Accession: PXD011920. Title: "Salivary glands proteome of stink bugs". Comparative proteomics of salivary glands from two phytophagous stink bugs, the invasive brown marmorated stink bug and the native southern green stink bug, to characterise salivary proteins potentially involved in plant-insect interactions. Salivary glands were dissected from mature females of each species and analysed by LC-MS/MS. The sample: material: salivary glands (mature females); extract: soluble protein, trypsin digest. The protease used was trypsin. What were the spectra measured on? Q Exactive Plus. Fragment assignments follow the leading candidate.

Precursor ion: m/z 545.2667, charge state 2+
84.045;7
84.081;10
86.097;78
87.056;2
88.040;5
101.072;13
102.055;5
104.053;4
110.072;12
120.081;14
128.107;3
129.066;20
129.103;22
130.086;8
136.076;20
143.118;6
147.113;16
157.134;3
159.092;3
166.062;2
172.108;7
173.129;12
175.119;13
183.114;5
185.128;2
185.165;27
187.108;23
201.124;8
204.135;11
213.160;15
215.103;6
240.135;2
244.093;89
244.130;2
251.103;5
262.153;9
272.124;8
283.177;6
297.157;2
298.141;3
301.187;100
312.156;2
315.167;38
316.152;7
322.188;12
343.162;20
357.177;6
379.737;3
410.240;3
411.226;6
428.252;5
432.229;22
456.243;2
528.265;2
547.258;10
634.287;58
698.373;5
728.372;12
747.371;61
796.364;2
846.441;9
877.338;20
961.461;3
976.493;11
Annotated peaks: y1 +K (147.113), y2 +G (204.135), y3 +P (301.187), y4 +M (432.229), y5 +D (547.258), y6 +S (634.287), y7 +L (747.371), y8 +V (846.441), y9 +D (961.461), b2 +AG (129.066), b3 +D (244.093), b4 +V (343.162), b5 +L (456.243), y1-H2O (129.103), y1-NH3 (130.086), y2-NH3 (187.108), y3-H2O (283.177), a2 (101.072), a4 (315.167), a5 (428.252), internal LS-CO (173.129), internal LS-H2O (183.114), internal VL-CO (185.165), internal LS (201.124), internal VL (213.160), internal DV (215.103), internal GDV (272.124), internal LSD-H2O (298.141), internal LSD (316.152), imm. K-NH3 (84.081), imm. L/I (86.097), imm. D (88.040), imm. M (104.053)
Best hit: AGDVLSDMPGK
Probability correct: 99%
Modified residues: none
Elemental formula: C45H76N12O17S
Calculated monoisotopic mass: 1088.5172 Da
Mass error: +1.5 ppm
Matched intensity: 78%
Bonds covered: 9 of 10
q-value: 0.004
Order not shown by the fragments: A1-G2